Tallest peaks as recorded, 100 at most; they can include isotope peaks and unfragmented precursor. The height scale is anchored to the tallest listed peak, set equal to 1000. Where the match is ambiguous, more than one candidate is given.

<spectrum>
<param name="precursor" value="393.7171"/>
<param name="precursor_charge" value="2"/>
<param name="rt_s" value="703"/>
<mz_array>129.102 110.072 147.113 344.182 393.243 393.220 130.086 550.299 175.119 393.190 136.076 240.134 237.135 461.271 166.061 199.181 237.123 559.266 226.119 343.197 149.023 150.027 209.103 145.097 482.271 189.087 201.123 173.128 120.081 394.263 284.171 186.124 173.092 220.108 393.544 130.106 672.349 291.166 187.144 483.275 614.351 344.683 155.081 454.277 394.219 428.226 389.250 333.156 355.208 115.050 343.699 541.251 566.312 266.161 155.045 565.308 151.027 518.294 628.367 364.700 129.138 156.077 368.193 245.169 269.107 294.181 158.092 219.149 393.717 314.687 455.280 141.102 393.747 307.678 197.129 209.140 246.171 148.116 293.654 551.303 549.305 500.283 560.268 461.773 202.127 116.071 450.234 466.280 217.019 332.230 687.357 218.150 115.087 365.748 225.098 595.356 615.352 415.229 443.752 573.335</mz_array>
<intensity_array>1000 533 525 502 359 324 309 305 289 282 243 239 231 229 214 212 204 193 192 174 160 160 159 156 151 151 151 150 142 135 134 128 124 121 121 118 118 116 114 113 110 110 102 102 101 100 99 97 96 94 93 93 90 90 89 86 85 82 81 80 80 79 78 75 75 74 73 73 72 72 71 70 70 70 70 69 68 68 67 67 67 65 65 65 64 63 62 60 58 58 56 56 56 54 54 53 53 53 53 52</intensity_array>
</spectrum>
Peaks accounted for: 147.113 [y(1) +K] | 218.150 [y(2) +A] | 550.299 [y(5) +FNA] | 687.357 [y(6) +H] | 344.182 [y(6)++] | 237.135 [b(2) +VH] | 129.102 [y(1)-H2O] | 130.086 [y(1)-NH3] | 201.123 [y(2)-NH3] | 209.140 [a(2)] | 393.717 [precursor++] | 333.156 [int(FNA)] | 110.072 [imm. H] | 120.081 [imm. F] | 130.106 [y(1)-H2O 13C] | 148.116 [y(1) 13C] | 344.683 [y(6)++ 13C] | 551.303 [y(5) 13C]
Likeliest peptide: VHFNAAK (99%)
Modified residues: none
Monoisotopic mass: 785.4184 Da
Precursor mass error: +1.6 ppm
Backbone bonds with an ion: 4 of 6
Protein match: Cytochrome oxidase assembly factor COX11 (A0A0F7SQ84)
Location: 257-263
Taxon: Phaffia rhodozyma

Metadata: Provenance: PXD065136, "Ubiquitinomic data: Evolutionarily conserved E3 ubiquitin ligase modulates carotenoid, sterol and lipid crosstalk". Sample from Phaffia rhodozyma. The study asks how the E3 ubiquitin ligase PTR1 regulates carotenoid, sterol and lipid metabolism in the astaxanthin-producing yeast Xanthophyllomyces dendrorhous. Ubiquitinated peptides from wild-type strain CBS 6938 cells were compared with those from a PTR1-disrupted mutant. The digesting enzyme was trypsin. The mass spectrometer used was Q Exactive HF-X, with HCD as the fragmentation method.